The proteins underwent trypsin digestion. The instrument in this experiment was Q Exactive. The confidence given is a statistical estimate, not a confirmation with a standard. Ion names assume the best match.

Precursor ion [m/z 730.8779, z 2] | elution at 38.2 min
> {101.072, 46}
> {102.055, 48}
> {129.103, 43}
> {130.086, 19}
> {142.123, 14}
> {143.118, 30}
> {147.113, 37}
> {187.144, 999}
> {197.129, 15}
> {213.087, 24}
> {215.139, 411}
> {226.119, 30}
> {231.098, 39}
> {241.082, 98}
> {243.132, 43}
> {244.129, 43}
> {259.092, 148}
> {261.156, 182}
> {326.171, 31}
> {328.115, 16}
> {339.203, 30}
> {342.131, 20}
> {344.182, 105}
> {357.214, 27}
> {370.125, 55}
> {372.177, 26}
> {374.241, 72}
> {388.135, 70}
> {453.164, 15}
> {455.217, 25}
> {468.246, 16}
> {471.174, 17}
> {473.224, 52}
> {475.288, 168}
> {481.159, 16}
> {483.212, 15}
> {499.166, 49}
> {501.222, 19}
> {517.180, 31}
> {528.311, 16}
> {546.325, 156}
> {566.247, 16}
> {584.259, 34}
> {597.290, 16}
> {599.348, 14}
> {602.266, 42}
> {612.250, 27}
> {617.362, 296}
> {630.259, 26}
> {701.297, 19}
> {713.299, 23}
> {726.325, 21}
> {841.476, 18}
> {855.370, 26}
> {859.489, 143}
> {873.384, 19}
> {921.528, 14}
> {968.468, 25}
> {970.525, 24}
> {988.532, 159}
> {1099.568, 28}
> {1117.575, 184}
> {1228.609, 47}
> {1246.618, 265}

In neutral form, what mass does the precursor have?
Taking the proton mass 1.00728 off the m/z and then multiplying by 2 gives 1459.741 Da.

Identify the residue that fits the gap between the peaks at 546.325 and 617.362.
Difference 71.037, in line with alanine (A) (residue mass 71.037).

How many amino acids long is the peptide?
Residue count: 13.

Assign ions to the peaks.
ion	m/z
y1 +K	147.11
y2 +N	261.16
y3 +I	374.24
y4 +T	475.29
y5 +A	546.33
y6 +A	617.36
y8 +EI	859.49
y9 +E	988.53
y10 +E	1117.58
y11 +E	1246.62
b2 +TL	215.14
b3 +E	344.18
b4 +E	473.22
b5 +E	602.27
y1-H2O	129.10
y1-NH3	130.09
y2-NH3	244.13
y3-NH3	357.21
y5-H2O	528.31
y6-H2O	599.35
y8-H2O	841.48
y9-H2O	970.53
y10-H2O	1099.57
y11-H2O	1228.61
b2-H2O	197.13
b3-H2O	326.17
b4-H2O	455.22
b5-H2O	584.26
b6-H2O	713.30
a2	187.14
internal EE-CO	231.10
internal EE-H2O	241.08
internal LE	243.13
internal EE	259.09
internal EEE-H2O	370.13
internal LEE	372.18
internal EEE	388.14
internal LEEE	501.22
internal EEEE	517.18
Imm-E	102.06

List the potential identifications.
TLEEEEIAATINK
Posterior probability: 99%

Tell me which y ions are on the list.
y1, y2, y3, y4, y5, y6, y8, y9, y10 and y11.